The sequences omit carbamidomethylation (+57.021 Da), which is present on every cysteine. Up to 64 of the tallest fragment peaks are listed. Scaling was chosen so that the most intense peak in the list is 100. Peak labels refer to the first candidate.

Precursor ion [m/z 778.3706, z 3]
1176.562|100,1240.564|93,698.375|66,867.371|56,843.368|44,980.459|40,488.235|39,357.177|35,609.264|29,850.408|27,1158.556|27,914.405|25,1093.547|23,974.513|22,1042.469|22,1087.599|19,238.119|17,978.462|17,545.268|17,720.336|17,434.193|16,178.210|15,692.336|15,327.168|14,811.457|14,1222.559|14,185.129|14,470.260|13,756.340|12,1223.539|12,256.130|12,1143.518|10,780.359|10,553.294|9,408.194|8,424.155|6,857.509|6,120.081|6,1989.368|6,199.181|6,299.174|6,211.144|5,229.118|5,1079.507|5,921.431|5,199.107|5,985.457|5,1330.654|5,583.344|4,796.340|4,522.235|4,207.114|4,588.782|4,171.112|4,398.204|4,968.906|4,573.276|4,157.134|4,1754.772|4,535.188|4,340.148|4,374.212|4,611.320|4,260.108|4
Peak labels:
y4	522.235
y5 +S	609.264
y6 +F	756.340
y7 +S	843.368
y8 +A	914.405
y9 +A	985.457
y10 +G	1042.469
y11 +T	1143.518
y12 +P	1240.564
b2 +LA	185.129
b5 +MQE	573.276
b6 +F	720.336
b7 +M[Oxidation]	867.371
b8 +I	980.459
b9 +L	1093.547
y5-CH4SO	545.268
y6-CH4SO	692.336
y8-CH4SO	850.408
y10-CH4SO	978.462
y11-CH4SO	1079.507
y12-CH4SO	1176.562
y12-H2O	1222.559
y12-NH3	1223.539
b12-H2O	1330.654
a2	157.134
int(PT-CO)	171.112
int(PT)	199.107
int(LP)	211.144
int(PTG-H2O)	238.119
int(PTG)	256.130
int(MQ)	260.108
int(PTGA)	327.168
int(M[Oxidation]IL)	374.212
int(PTGAA)	398.204
int(FM[Oxidation]I)	408.194
int(EFM[Oxidation])	424.155
immonium F	120.081
Peptide matches: {"LAMQEFM[Oxidation]ILPTGAASFSEAM[Oxidation]R": "secure"}
PTMs: oxidation on M7 and oxidation on M20
Molecular formula: C101H161N25O32S3
Precursor error: -0.1 ppm
Explained intensity: 66%
Measured neutral mass: 2332.090 Da

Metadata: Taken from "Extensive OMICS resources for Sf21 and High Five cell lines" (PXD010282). The study's record names Spodoptera frugiperda and Trichoplusia ni. Sample details: strain: High Five; material: cells; extract: tryptic peptides, high pH reversed-phase prefractionated; method: MaxQuant Andromeda peak list, HCD FTMS. Digestion: trypsin. The software merged each recognised isotope cluster into one peak at charge 1.